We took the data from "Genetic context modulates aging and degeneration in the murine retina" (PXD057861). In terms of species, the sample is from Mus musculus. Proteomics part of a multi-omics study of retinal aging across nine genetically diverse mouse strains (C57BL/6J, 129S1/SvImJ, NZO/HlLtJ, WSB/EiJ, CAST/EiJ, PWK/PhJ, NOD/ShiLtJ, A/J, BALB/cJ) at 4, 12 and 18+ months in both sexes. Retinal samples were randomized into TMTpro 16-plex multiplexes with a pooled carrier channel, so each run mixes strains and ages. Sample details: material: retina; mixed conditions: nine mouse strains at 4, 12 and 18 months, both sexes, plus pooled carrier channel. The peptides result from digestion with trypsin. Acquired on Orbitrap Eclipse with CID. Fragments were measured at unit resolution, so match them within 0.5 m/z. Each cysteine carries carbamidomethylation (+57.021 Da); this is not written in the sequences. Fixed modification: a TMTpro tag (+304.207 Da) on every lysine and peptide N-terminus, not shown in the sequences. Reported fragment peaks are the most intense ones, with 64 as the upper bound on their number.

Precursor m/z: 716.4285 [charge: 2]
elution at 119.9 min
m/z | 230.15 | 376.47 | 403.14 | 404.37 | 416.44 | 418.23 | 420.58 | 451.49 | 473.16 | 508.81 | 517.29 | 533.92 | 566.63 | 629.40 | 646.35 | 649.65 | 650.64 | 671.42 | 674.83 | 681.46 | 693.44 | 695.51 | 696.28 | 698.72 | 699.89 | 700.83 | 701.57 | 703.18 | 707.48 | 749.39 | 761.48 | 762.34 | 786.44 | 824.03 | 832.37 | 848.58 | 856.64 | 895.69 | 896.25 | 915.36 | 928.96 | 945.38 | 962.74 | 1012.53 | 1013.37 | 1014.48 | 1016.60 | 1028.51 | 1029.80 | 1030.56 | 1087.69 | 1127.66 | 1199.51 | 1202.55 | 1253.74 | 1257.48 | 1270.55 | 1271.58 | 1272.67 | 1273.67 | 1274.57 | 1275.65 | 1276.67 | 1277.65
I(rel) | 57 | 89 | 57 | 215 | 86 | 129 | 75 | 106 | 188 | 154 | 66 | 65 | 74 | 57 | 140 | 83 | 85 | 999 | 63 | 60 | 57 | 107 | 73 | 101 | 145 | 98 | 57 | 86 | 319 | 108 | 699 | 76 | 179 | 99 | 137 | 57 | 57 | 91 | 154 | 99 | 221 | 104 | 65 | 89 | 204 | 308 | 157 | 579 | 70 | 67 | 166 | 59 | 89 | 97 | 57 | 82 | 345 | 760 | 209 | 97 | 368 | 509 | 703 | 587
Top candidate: VLEDALAAIGR
Confidence in the match: confident, 99%
Modified residues: only the fixed ones; Molecular formula: C57[13C]7H111N15[15N]2O19; Monoisotopic mass: 1430.8418 Da; Cleavages seen: 8 of 10; Protein match: Death domain-containing membrane protein NRADD (Nradd, Q8CJ26); Organism: Mus musculus; Order taken from the database: I9-R11
Ion assignments: [(376.47, "a1"), (404.37, "b1"), (416.44, "y4"), (517.29, "b2"), (646.35, "b3"), (671.42, "y7"), (707.48, "precursor-H2O 2+"), (761.48, "b4"), (762.34, "b4 iso1"), (786.44, "y8"), (832.37, "b5"), (915.36, "y9"), (945.38, "b6"), (1016.60, "b7"), (1028.51, "y10"), (1087.69, "b8")]